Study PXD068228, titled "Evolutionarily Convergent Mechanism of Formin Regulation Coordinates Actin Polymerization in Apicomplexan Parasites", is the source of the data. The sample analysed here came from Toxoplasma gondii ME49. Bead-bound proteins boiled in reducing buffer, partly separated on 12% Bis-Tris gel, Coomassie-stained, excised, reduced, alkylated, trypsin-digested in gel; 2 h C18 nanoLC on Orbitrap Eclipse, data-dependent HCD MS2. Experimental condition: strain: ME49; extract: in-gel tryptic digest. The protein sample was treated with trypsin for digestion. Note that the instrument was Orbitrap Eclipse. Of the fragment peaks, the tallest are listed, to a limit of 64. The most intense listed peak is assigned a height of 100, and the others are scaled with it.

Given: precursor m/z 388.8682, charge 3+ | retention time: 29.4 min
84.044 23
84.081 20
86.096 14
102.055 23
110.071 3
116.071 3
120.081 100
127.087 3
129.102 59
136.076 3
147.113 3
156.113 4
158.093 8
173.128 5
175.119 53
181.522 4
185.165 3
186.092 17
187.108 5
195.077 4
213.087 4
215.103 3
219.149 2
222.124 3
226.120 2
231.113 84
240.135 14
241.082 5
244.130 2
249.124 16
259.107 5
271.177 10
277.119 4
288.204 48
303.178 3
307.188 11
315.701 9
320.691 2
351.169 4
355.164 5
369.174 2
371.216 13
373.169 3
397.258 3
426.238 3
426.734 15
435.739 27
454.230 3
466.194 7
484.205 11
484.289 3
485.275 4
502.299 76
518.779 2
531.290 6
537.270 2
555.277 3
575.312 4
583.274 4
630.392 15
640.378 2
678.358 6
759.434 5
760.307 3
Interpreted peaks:
y1 175.119
y2 288.204
y4 502.299
y5 630.392
y5^2 315.701
y6 759.434
b2 277.119
y1-NH3 158.093
y2-NH3 271.177
y4-H2O 484.289
y4-NH3 485.275
y5-NH3^2 307.188
y6-H2O^2 371.216
y7-H2O^2 435.739
b2-H2O 259.107
a1 102.055
a2 249.124
internal DV-CO 187.108
internal DV 215.103
internal KD 244.130
imm E-H2O 84.044
imm K-NH3 84.081
imm L/I 86.096
imm F 120.081
Sequences that fit:
  EFEEKDVIR (0.99)
Modifications: none
Formula: C51H81N13O18
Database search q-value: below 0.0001
Taxon: Toxoplasma gondii
Residues whose order the peaks leave open: E1-F2, D6-V7